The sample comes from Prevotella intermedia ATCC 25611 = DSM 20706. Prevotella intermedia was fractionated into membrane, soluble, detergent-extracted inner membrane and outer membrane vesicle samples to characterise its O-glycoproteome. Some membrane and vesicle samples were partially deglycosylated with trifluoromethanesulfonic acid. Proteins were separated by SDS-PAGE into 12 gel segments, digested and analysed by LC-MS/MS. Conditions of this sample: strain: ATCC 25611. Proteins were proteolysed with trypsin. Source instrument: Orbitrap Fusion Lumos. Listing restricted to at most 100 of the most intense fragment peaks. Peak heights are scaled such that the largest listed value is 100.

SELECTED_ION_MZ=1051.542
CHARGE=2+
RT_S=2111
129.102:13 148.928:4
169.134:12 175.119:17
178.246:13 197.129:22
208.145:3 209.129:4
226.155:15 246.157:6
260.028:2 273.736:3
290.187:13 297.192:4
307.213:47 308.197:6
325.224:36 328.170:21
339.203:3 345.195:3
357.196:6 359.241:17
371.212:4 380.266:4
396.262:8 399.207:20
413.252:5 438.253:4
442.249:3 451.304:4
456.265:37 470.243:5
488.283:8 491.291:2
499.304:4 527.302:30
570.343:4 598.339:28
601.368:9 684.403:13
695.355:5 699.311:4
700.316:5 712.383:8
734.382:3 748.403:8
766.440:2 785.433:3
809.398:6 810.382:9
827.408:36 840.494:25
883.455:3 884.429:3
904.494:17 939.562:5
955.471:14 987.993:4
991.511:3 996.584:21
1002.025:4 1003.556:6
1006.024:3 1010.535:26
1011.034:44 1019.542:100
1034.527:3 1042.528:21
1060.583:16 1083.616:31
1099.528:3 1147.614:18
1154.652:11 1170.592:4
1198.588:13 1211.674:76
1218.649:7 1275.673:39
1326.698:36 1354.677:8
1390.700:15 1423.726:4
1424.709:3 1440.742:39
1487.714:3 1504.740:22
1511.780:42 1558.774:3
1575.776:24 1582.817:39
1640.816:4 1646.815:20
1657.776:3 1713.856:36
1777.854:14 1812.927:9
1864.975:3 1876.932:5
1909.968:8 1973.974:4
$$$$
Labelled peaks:
- 175.119: y1 +R
- 246.157: y2 +A
- 359.241: y3 +I
- 488.283: y4 +E
- 601.368: y5 +I
- 748.403: y6 +M(ox)
- 904.494: y8 +GV
- 1003.556: y9 +V
- 1060.583: y10 +G
- 1147.614: y11 +S
- 1218.649: y12 +A
- 1275.673: y13 +G
- 1390.700: y14 +D
- 1504.740: y15 +N
- 1575.776: y16 +A
- 1646.815: y17 +A
- 1777.854: y18 +M
- 1876.932: y19 +V
- 1973.974: y20 +P
- 226.155: b2 +KP
- 325.224: b3 +V
- 456.265: b4 +M
- 527.302: b5 +A
- 598.339: b6 +A
- 712.383: b7 +N
- 827.408: b8 +D
- 884.429: b9 +G
- 955.471: b10 +A
- 1099.528: b12 +SG
- 1198.588: b13 +V
- 1354.677: b15 +GV
- 684.403: y6-CH4SO
- 840.494: y8-CH4SO
- 939.562: y9-CH4SO
- 996.584: y10-CH4SO
- 1083.616: y11-CH4SO
- 1154.652: y12-CH4SO
- 1211.674: y13-CH4SO
- 1326.698: y14-CH4SO
- 1440.742: y15-CH4SO
- 1487.714: y15-NH3
- 1511.780: y16-CH4SO
- 1582.817: y17-CH4SO
- 1713.856: y18-CH4SO
- 1812.927: y19-CH4SO
- 208.145: b2-H2O
- 209.129: b2-NH3
- 307.213: b3-H2O
- 308.197: b3-NH3
- 438.253: b4-H2O
- 695.355: b7-NH3
- 809.398: b8-H2O
- 810.382: b8-NH3
- 1909.968: b20-H2O
- 499.304: a5
- 570.343: a6
- 1170.592: a13
- 1019.542: parent-CH4SO(2+)
- 1042.528: parent-H2O(2+)
- 169.134: int. PV-CO
- 197.129: int. PV
- 328.170: int. PVM
- 399.207: int. PVMA
- 470.243: int. PVMAA
Candidate: KPVMAANDGASGVGVM(ox)IEIAR, probability 50%; else KPVMAANDGASGVGVM(ox)IELAR, probability 50%
The sequence fits with Ile and with Leu.